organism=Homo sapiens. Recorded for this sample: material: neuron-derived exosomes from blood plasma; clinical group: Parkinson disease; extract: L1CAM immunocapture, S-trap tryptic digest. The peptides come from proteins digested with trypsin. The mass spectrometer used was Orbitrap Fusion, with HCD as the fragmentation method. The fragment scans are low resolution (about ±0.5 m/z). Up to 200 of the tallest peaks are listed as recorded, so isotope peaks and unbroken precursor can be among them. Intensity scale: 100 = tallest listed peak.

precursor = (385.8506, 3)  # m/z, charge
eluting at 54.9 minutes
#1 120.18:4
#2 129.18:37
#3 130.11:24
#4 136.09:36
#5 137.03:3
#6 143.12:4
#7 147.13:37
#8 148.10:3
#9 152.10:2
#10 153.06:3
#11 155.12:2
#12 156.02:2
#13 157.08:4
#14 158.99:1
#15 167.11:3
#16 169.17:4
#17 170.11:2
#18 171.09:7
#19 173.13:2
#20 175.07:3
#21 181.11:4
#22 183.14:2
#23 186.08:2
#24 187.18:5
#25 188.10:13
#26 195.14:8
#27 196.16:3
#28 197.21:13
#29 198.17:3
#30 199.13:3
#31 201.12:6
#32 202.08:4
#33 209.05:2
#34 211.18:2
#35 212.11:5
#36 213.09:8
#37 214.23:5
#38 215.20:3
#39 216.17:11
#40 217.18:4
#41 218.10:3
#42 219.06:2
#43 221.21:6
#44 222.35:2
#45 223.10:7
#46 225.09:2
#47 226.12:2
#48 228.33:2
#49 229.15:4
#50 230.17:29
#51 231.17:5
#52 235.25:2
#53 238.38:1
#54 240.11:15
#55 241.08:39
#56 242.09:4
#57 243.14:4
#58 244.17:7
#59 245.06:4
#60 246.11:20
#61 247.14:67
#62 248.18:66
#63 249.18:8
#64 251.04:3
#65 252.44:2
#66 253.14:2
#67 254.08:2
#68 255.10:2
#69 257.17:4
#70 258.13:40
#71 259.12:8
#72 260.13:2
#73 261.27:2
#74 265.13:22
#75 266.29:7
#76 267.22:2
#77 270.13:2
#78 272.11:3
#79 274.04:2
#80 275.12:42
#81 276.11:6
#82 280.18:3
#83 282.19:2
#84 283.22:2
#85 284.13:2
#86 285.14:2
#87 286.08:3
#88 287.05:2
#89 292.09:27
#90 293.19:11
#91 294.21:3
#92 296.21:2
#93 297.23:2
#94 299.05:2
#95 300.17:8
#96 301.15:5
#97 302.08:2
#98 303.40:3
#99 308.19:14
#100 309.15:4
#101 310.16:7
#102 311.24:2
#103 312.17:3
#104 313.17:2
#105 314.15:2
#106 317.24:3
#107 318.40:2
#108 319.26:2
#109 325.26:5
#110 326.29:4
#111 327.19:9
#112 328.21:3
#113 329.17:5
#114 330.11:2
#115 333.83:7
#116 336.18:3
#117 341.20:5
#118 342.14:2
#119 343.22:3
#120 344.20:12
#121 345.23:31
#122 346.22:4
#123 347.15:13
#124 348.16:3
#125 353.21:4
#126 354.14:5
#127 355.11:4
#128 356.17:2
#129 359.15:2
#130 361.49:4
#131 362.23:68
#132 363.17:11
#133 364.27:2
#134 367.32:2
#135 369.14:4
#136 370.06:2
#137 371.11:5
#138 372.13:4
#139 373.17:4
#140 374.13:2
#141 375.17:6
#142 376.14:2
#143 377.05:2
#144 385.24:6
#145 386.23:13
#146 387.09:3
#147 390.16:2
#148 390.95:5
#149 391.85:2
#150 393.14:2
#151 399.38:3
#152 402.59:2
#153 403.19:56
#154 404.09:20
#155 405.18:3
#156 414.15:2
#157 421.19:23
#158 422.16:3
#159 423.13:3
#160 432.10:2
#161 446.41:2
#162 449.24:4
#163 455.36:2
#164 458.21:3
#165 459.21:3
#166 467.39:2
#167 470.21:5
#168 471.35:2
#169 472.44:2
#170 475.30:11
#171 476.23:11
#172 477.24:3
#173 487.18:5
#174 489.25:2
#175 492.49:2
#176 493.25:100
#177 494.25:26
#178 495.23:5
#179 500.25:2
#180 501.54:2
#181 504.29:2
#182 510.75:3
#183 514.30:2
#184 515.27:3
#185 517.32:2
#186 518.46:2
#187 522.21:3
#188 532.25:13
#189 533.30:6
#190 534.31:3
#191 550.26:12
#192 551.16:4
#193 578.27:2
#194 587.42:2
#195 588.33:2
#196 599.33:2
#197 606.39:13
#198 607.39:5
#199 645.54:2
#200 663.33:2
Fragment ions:
- y1-H2O, 129.18
- Y immonium, 136.09
- y1, 147.13
- y2-H2O, 230.17
- y4^2, 247.14
- y2, 248.18
- a2, 265.13
- y3-H2O, 344.20
- y3-NH3, 345.23
- y3, 362.23
- y3 13C, 363.17
- b3-H2O, 403.19
- b3-H2O 13C, 404.09
- b3, 421.19
- b3 13C, 422.16
- y4, 493.25
- y4 13C, 494.25
- b4-H2O, 532.25
- b4-H2O 13C, 533.30
- b4, 550.26
- b4 13C, 551.16
- y5, 606.39
- y5 13C, 607.39
Best candidate: EYQELMNTK 99%
Mods: none
Chemical formula: C49H78N12O18S
Mass error: +1.9 ppm
Explained intensity: 46%
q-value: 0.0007
Protein match: Keratin, type II cytoskeletal 5 (KRT5, P13647)
Location: 452-460
Measured neutral mass: 1154.530 Da